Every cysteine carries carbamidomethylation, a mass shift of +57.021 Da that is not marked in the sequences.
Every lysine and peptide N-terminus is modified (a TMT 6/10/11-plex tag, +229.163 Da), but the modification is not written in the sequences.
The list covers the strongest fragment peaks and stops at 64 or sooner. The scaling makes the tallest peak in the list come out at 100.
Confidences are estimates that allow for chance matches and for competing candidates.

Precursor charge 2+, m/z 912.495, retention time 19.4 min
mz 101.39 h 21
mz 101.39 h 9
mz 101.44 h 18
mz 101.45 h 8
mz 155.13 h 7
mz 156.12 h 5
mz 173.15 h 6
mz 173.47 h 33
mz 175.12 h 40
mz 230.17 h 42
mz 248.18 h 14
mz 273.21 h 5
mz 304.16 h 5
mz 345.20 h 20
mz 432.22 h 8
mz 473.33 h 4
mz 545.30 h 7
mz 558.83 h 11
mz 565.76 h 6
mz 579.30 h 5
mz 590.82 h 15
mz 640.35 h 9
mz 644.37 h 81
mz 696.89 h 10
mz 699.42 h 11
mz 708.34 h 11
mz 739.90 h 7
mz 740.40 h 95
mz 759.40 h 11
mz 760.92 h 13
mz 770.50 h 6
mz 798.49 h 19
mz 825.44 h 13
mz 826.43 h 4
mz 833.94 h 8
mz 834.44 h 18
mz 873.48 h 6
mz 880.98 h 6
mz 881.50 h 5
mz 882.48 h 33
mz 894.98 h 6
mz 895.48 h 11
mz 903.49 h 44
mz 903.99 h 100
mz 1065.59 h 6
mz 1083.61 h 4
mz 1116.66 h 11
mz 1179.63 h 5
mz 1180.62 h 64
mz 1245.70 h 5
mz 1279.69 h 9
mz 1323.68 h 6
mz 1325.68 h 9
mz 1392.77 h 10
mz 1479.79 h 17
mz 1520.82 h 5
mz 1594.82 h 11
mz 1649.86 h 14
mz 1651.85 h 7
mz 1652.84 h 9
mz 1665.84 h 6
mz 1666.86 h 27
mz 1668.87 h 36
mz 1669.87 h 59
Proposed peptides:
- DSFEKDVLQER (99%)
Chemical formula: C74[13C]8H132N18[15N]2O26 | Theoretical neutral mass: 1822.9831 Da | Intensity explained: 60% | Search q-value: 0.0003 | Protein's organism: Chaetomium thermophilum | Observed mass: 1822.975 Da | Residues whose order the peaks leave open: none
Fragment matches: {"y1": 175.12, "cleaved tag": 230.17, "y2": 304.16, "b1": 345.20, "b2": 432.22, "y4": 545.30, "y7^2": 558.83, "b3": 579.30, "b6^2": 590.82, "b7^2": 640.35, "y5": 644.37, "b8^2": 696.89, "b4": 708.34, "y10^2": 740.40, "y6": 759.40, "b9^2": 760.92, "b10^2": 825.44, "p-H2O^2": 903.49, "p-NH3^2": 903.99, "b5": 1065.59, "y7": 1116.66, "b6": 1180.62, "y8": 1245.70, "b7": 1279.69, "b8": 1392.77, "y10": 1479.79, "b9": 1520.82, "b10": 1649.86}

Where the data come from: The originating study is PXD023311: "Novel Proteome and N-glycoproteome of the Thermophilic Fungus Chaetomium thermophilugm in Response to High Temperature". Biological source: Thermochaetoides thermophila. The sample: strain: CGMCC 3.17990; material: mycelium; medium: CCM medium; time: 3 days growth; temperature: 30, 50 and 55 °C mixed in one TMT set; fraction: 8. The enzyme used for digestion was trypsin. Instrument = Q Exactive Plus; fragmentation = HCD.